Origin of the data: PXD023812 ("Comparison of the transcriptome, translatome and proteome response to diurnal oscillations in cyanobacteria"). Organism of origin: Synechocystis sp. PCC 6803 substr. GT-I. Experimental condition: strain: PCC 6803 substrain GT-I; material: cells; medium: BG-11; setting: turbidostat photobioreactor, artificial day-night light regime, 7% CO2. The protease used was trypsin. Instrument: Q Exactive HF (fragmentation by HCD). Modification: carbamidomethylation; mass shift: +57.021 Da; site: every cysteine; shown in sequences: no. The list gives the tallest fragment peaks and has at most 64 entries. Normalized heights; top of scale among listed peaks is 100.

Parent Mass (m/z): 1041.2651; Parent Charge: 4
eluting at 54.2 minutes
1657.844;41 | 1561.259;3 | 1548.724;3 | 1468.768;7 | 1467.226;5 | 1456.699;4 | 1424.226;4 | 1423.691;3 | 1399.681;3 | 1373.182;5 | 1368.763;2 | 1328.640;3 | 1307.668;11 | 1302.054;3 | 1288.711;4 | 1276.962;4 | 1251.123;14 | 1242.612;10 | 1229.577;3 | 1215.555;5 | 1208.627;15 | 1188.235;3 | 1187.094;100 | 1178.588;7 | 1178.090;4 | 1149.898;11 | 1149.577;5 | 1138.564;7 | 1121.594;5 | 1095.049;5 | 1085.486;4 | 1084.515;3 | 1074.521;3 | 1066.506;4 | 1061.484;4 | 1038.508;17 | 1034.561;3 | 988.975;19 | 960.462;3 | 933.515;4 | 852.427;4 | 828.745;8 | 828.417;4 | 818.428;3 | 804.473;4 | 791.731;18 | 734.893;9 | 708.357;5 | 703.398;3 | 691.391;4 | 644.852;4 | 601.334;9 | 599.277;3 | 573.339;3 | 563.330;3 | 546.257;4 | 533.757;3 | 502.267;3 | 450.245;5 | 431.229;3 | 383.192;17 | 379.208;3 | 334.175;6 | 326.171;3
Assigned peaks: 644.852 y11++, 852.427 y14++ +HYD, 960.462 y16++ +SE, 988.975 y17++ +G, 1038.508 y18++ +V, 1095.049 y19++ +I, 1138.564 y20++ +S, 1187.094 y21++ +P, 791.731 y21+++, 1251.123 y22++ +Q, 1307.668 y23++ +L, 1373.182 y24++ +M, 1467.226 y26++ +ST, 1561.259 y28++ +ST, 1149.577 y31+++ +PLD, 1276.962 y35+++, 334.175 b3 +GIY, 431.229 b4 +P, 502.267 b5 +A, 601.334 b6 +V, 1548.724 b15, 1178.090 y21-H2O++, 1178.588 y21-NH3++, 1242.612 y22-NH3++, 1399.681 b14-H2O, 573.339 a6, 326.171 internal DPL, 383.192 internal PAVD
Proposed sequence: GIYPAVDPLDSTSTMLQPSIVGSEHYDTAREVQSTLQR
ID confidence: 0.99
PTMs: none; Molecular formula: C179H285N49O63S; Mass error: -0.3 ppm; Intensity explained: 60%; Bonds covered: 18 of 37; Species: Synechocystis sp.; Residues whose order the peaks leave open: G1-Y3, P8-D10, S11-T12, S13-T14, S23-E24, H25-D27, T28-R38